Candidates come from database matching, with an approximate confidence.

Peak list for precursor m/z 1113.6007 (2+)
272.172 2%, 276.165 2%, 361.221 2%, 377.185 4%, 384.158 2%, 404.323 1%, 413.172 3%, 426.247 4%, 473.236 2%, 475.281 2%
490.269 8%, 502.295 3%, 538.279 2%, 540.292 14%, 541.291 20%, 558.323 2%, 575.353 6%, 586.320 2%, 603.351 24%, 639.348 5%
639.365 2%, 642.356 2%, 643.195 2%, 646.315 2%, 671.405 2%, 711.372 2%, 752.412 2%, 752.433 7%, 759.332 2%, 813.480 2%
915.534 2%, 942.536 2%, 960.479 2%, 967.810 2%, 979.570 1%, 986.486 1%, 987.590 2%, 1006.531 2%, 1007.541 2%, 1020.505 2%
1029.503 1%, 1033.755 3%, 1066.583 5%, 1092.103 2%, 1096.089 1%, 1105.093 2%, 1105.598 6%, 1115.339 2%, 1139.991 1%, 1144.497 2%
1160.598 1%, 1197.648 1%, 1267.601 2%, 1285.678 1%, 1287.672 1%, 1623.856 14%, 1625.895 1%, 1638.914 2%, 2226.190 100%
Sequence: ITQFLPLESMSNLIVNPGPR
Match confidence: 0.99
Elemental formula: C100H164N26O29S
Monoisotopic mass: 2225.1878 Da
Error: -0.4 ppm
Intensity explained: 71%
Cleavages seen: 13 of 19
Organism: Flavobacterium johnsoniae
Residues whose order the peaks leave open: I1-T2, Q3-F4, P6-L7, N12-L13, P17-G18, P19-R20
Annotation: 272.17 = y2+, 377.19 = int. TQF, 426.25 = y4+, 473.24 = b4-NH3+, 490.27 = b4+, 540.29 = y5+, 575.35 = a5+, 586.32 = b5-NH3+, 603.35 = b5+, 639.37 = y6+, 752.43 = y7+, 813.48 = b7+, 942.54 = b8+, 979.57 = y9+, 1006.53 = y18++, 1066.58 = y10+, 1105.09 = prec-NH3++, 1105.60 = prec-NH3++ isotope, 1160.60 = b10+, 1197.65 = y11+, 1623.86 = y15+, 2226.19 = prec+

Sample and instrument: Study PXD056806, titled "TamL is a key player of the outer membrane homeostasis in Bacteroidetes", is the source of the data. Sample organism: Flavobacterium johnsoniae. Conditions of this sample: medium: CYE medium. Digestion of the proteins employed trypsin. Mass spectrometer used: timsTOF Pro.